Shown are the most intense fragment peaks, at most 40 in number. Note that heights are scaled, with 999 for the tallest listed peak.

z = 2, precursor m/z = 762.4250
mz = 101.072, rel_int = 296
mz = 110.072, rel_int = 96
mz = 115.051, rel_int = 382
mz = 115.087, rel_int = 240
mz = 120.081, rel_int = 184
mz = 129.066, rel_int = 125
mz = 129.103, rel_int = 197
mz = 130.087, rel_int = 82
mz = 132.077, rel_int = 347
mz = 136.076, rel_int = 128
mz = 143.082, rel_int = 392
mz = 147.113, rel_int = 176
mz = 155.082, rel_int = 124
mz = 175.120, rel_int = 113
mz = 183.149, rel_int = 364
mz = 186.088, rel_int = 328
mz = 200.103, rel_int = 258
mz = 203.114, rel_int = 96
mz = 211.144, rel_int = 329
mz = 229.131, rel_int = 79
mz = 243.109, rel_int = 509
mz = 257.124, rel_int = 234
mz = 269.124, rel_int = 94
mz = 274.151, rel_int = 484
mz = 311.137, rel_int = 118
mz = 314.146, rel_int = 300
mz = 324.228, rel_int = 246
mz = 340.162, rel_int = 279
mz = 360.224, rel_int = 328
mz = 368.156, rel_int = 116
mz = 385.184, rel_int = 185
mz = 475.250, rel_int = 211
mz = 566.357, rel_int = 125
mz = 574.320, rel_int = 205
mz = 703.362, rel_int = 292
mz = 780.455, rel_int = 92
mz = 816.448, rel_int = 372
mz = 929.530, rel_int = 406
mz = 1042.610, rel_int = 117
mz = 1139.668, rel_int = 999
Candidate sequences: {"AAGGQPILLEVDGGVK": "very strong, 99%"}
Modified residues: none
Calculated mass: 1522.8355 Da
Precursor mass error: -0.0 ppm
Explained intensity: 81%
Protein: Ribulose-phosphate 3-epimerase (rpe, A0ABR4RLI6)
Position in protein: 173-188
Taxon: Bordetella bronchiseptica
Fragment ions: 147.113 = y1 | 360.224 = y4 | 475.250 = y5 | 574.320 = y6 | 703.362 = y7 | 816.448 = y8 | 929.530 = y9 | 1042.610 = y10 | 1139.668 = y11 | 143.082 = b2 | 200.103 = b3 | 257.124 = b4 | 385.184 = b5 | 129.103 = y1-H2O | 130.087 = y1-NH3 | 368.156 = b5-NH3 | 115.087 = a2 | 229.131 = a4 | 115.051 = GG internal | 129.066 = AG internal | 183.149 = PI-CO internal | 186.088 = GQ internal | 211.144 = PI internal | 243.109 = GGQ internal | 314.146 = AGGQ internal | 324.228 = PIL internal | 340.162 = GGQP internal | 566.357 = PILLE internal | 101.072 = imm. Q

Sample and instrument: Source species: Bordetella bronchiseptica. Conditions of this sample: material: cells; medium: Stainer-Scholte medium. Digestion enzyme: trypsin. Measurements were performed with Q Exactive as the instrument.